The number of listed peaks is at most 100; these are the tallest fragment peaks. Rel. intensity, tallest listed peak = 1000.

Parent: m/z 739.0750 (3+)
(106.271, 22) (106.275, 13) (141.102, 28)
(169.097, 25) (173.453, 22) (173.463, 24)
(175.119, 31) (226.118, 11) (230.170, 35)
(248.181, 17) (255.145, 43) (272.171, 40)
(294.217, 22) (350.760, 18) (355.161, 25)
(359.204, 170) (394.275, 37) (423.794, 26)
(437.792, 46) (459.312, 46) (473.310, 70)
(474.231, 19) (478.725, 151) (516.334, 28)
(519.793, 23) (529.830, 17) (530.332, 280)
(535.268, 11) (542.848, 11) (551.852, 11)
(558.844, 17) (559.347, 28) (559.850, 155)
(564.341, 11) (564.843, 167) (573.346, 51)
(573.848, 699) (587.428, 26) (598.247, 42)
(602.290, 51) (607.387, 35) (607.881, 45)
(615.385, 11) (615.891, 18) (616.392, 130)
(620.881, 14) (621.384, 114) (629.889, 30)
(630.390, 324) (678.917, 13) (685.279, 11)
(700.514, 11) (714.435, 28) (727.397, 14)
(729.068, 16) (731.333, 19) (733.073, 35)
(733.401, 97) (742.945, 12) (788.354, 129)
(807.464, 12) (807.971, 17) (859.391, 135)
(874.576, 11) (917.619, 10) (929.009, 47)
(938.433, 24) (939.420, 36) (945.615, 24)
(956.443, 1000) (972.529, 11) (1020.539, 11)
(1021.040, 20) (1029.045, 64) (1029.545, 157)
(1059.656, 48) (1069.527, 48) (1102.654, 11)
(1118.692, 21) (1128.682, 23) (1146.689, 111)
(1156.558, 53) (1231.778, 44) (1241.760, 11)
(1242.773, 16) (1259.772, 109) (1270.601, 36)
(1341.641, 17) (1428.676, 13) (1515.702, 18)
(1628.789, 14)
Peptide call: (+229.16)-K(+229.16)LSSANSLPAGEQDSPR
P(correct): 99%
PTMs: a TMT 6/10/11-plex tag on the N-terminus and a TMT 6/10/11-plex tag on K1 | Chemical formula: C88[13C]8H161N25[15N]2O32 | Precursor error: +1.0 ppm | Matched intensity: 81% | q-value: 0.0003 | Protein match: Rho GTPase-activating protein 6 (ARHGAP6, O43182) | Position in protein: 925-941 | Organism: Homo sapiens | Measured neutral mass: 2214.203 Da | Residues the ladder does not order: none
Assignments: 956.443: y_9+ | 573.848: b_7++ | 630.390: b_8++ | 530.332: b_6++ | 359.204: y_3+ | 564.843: b_7-H2O++ | 478.725: y_9++ | 859.391: y_8+ | 788.354: y_7+ | 621.384: b_8-H2O++ | 1146.689: b_7+ | 1259.772: b_8+ | 733.401: prec-NH3+++ | 473.310: b_5++ | 1156.558: y_11+ | 602.290: y_5+ | 1069.527: y_10+ | 1059.656: b_6+ | 929.009: b_14++ | 437.792: b_4++ | 1231.778: a_8+ | 255.145: y_2-NH3+ | 598.247: internal-PAGEQD | 272.171: y_2+ | 394.275: b_3++ | 939.420: y_9-NH3+ | 1270.601: y_12+ | 230.170: cleaved tag | 733.073: prec-H2O+++ | 175.119: y_1+ | 141.102: internal-PA-CO | 714.435: b_10++ | 587.428: b_1+ | 169.097: internal-PA | 355.161: internal-PAGE | 938.433: y_9-H2O+ | 945.615: b_5+ | 1128.682: b_7-H2O+ | 294.217: b_1++ | 1118.692: a_7+ | 474.231: y_4+ | 731.333: y_6+ | 350.760: b_2++ | 1515.702: y_15+ | 807.971: b_12++ iso1 | 1341.641: y_13+ | 1242.773: b_8-H2O+ iso1 | 1628.789: y_16+ | 678.917: b_9++ | 1428.676: y_14+ | 807.464: b_12++ | 742.945: b_11++ | 700.514: b_2+ | 1241.760: b_8-H2O+ | 535.268: y_10++ | 226.118: internal-PAG | 874.576: b_4+ | 972.529: b_15++ | 917.619: a_5+

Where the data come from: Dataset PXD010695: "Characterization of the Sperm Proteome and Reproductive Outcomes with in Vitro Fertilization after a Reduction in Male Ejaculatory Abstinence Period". Species sampled: Homo sapiens. Sample details: material: sperm from semen; clinical group: normal. enzyme=trypsin. Peptides were fragmented with HCD and the spectra were recorded on Orbitrap Fusion.